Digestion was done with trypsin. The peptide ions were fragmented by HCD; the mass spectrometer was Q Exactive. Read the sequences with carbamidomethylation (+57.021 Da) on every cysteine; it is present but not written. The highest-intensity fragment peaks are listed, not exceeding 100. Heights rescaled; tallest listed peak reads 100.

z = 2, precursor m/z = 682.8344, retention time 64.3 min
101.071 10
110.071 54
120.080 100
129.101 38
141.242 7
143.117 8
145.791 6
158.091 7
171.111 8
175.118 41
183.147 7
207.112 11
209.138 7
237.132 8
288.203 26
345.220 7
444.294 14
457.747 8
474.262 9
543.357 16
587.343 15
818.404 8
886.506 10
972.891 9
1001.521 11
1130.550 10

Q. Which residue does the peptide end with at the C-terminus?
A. Arginine, i.e. R.

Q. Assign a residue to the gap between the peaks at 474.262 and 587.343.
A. The distance between the peaks is 113.081, which fits the residue mass of leucine or isoleucine (L/I), 113.084.

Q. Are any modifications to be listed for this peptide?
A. Nope.

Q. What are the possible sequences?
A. FSEDADLIGELR, confident, 99%

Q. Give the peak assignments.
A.
120.080 → F immonium
175.118 → y1
288.203 → y2
587.343 → y5
1001.521 → y9
207.112 → a2
1130.550 → y10
886.506 → y8
474.262 → y4
143.117 → IG-CO internal
171.111 → IG internal
158.091 → y1-NH3

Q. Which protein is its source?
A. Transcriptional accessory protein (SCO6743, Q9X7P9), residues 173 to 184.